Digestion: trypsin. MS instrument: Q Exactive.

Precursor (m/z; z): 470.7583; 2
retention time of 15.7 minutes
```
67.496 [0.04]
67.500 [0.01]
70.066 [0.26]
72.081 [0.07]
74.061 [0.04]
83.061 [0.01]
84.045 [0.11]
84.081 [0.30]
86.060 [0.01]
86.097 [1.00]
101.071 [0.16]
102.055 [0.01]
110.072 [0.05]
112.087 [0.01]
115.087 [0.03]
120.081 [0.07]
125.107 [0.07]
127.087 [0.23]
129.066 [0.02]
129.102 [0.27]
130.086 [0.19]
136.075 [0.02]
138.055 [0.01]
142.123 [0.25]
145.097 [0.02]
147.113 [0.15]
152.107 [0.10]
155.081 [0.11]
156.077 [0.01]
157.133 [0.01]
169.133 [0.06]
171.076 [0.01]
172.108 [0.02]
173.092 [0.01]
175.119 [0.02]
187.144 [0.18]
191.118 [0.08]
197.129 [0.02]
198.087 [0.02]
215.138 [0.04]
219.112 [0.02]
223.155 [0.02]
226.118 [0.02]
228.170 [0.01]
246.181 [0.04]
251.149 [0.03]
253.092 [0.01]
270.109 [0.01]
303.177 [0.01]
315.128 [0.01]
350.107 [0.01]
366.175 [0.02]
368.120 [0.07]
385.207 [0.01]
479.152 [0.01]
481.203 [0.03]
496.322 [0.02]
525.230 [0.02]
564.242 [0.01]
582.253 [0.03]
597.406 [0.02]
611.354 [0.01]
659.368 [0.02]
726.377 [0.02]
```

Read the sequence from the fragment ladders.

Given a precursor m/z of 470.7583 and a charge of 2+, the neutral mass equals 939.502 Da.

Start at 19.018 (water plus a proton) and follow the y series from the C-terminus:
y1 147.113: +128.095 = K
y2 246.181: +99.068 = V
y4 496.322: +250.141 = a mass that would fit H + L/I
y5 611.354: +115.032 = D
y6 726.377: +115.023 = D
From the last y ion to the intact peptide (MH+): 214.13 = a mass that would fit L/I + T

In the b series, reading runs from the N-terminus and begins at a proton (1.007):
b2 215.138: +214.131 = a mass that would fit L/I + T
b? 582.253: +367.115 = a gap (residues unknown)
Difference between MH+ less water and the last b ion: 340.25 = a gap (residues unknown)

Joining the ladders at b 582.253 and y 496.322: 137.06 = H
Joining the ladders at b 582.253 and y 246.181: 113.08 = L/I

These singly charged ions give only part of the sequence: [214.131]DDHLVK. Leu and Ile weigh the same, so both are written L.

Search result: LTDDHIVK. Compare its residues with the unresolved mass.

LT weighs 214.132, for the gap of 214.131.
The peptide's calculated mass is 939.503 Da.

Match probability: 0.99
Matched peaks: 72.081 -> imm(V); 74.061 -> imm(T); 84.081 -> imm(K-NH3); 86.097 -> imm(L/I); 110.072 -> imm(H); 129.102 -> y_1-H2O; 130.086 -> y_1-NH3; 147.113 -> y_1; 187.144 -> a_2; 197.129 -> b_2-H2O; 215.138 -> b_2; 223.155 -> int. HI-CO; 228.170 -> y_2-H2O; 246.181 -> y_2; 251.149 -> int. HI; 253.092 -> int. DH; 366.175 -> int. DHI; 368.120 -> int. DDH; 481.203 -> int. DDHI; 496.322 -> y_4; 564.242 -> b_5-H2O; 582.253 -> b_5; 611.354 -> y_5; 726.377 -> y_6